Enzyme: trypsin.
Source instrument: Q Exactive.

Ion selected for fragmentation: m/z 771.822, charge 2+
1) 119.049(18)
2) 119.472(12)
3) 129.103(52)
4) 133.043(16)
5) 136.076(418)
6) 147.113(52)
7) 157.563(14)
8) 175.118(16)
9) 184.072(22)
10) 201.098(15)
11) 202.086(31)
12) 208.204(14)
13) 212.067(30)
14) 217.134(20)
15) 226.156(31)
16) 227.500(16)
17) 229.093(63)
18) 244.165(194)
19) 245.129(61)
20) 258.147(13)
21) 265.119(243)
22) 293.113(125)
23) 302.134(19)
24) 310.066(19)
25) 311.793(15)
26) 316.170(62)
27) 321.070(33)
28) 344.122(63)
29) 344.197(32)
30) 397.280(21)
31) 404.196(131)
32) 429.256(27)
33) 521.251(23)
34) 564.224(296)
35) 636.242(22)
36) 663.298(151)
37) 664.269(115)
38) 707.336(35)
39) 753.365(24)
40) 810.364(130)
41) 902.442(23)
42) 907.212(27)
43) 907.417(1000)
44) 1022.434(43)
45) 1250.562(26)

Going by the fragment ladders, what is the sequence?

With a charge of 2+, the precursor at m/z 771.822 amounts to 1541.629 Da as a neutral molecule.

With water plus a proton (19.018) as the starting point, the y ladder from the C-terminus reads:
y1 147.113: +128.095 = K
y2 244.165: +97.052 = P
y3 404.196: +160.031 = C(+57.02)
y4 564.224: +160.028 = C(+57.02)
y5 663.298: +99.074 = V
y6 810.364: +147.066 = F
y7 907.417: +97.053 = P
y8 1022.434: +115.017 = D
Last y ion to whole peptide (MH+): 520.20 = a stretch of undetermined residues

Putting the steps together: <gap 520.20>DPFVC(cam)C(cam)PK. This is not a full sequence.

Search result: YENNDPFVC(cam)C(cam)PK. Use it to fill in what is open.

520.20: YENN, 520.192 by calculation
Peptide mass: 1541.628 Da (calculated).

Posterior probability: 99%
Interpreted peaks:
* 129.103 = y1-18
* 133.043 = immonium C(cam)
* 136.076 = immonium Y
* 147.113 = y1
* 201.098 = NN-28 internal
* 217.134 = PF-28 internal
* 226.156 = y2-18
* 229.093 = NN internal
* 244.165 = y2
* 245.129 = PF internal
* 265.119 = a2
* 293.113 = b2
* 321.070 = C(cam)C(cam) internal
* 344.122 = NND internal
* 344.197 = PFV internal
* 404.196 = y3
* 564.224 = y4
* 663.298 = y5
* 810.364 = y6
* 907.417 = y7
* 1022.434 = y8